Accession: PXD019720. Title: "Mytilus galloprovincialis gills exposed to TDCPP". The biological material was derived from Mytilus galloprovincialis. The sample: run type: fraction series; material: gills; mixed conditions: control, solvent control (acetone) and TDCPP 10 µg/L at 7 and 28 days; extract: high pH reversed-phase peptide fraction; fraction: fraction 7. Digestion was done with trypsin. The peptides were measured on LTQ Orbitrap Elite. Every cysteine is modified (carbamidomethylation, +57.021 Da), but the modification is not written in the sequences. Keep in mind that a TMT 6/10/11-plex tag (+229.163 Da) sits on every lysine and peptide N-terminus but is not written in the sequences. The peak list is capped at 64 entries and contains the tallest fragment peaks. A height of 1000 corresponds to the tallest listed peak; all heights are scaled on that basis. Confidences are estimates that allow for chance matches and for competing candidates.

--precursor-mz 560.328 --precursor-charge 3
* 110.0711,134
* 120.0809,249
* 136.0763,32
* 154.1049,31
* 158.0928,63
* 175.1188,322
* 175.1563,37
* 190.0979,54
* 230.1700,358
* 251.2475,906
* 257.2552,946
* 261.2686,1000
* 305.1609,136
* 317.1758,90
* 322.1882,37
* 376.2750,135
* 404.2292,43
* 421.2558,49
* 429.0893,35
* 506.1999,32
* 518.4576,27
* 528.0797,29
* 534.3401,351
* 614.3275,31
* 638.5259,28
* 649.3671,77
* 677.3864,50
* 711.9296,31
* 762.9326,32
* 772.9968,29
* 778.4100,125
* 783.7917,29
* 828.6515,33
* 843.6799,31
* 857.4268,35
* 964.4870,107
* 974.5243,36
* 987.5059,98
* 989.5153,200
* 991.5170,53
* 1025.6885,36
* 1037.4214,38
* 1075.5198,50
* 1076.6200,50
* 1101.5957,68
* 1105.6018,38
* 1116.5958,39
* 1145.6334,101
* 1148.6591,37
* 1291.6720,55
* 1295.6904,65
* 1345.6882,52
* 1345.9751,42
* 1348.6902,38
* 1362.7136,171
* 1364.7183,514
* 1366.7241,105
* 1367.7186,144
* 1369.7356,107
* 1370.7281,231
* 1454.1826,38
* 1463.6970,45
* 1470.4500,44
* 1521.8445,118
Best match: KQWEDLVFR 99%
PTMs: only the fixed ones
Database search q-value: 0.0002
Source protein: STE20-like kinase (MGAL_10B065022, A0A8B6CCH4)
Residues the ladder does not order: K1-Q2
Peak assignments: 120.0809 -> immonium F; 158.0928 -> y_1-NH3+; 175.1188 -> y_1+; 230.1700 -> intact tag; 305.1609 -> y_2-NH3+; 322.1882 -> y_2+; 404.2292 -> y_3-NH3+; 421.2558 -> y_3+; 534.3401 -> y_4+; 649.3671 -> y_5+; 778.4100 -> y_6+; 964.4870 -> y_7+; 1075.5198 -> y_8-NH3+; 1145.6334 -> b_5+